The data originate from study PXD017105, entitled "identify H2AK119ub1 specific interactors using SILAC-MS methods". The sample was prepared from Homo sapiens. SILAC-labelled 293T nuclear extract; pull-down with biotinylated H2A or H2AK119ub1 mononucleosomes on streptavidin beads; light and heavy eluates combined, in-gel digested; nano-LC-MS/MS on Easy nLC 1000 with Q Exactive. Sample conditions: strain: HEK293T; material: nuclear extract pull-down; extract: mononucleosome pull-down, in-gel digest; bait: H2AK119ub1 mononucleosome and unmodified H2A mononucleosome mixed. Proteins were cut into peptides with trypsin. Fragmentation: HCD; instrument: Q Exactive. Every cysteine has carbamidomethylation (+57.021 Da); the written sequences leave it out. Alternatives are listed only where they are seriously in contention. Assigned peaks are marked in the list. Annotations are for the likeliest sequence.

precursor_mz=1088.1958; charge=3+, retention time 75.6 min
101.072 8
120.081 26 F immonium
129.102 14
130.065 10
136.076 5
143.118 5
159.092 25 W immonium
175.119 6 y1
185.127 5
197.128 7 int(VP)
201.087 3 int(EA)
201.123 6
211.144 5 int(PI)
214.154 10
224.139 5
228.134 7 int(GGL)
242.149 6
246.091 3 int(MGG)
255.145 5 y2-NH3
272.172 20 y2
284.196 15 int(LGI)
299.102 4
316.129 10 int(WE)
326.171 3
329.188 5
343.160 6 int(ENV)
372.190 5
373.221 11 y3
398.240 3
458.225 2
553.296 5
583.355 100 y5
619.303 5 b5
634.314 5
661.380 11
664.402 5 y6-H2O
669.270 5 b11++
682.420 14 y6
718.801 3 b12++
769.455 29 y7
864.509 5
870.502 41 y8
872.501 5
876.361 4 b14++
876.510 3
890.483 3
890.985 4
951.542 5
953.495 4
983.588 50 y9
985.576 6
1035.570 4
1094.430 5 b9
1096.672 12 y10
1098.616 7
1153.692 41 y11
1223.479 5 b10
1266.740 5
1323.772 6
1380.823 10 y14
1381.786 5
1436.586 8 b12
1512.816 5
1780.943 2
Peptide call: VDFKEDCEAENVWEMGGLGILTSVPITPR
Confidence: confident
Formula: C143H224N36O47S2; Calculated mass: 3261.5686 Da; Precursor mass error: -0.9 ppm; Intensity explained: 72%; Backbone bonds with an ion: 17 of 28; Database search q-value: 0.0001; Protein's organism: Homo sapiens; Precursor neutral mass: 3261.566 Da